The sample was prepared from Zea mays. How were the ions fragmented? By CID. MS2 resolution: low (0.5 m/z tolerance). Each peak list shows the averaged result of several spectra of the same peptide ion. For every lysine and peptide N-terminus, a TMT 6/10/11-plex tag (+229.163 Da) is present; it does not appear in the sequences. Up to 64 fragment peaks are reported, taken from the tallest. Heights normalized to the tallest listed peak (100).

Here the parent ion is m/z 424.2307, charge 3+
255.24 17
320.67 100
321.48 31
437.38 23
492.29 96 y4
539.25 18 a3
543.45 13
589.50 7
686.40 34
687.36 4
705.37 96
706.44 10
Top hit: HSLPDGLM(+15.99)R (prob. 0.60); something unlisted (prob. 0.40)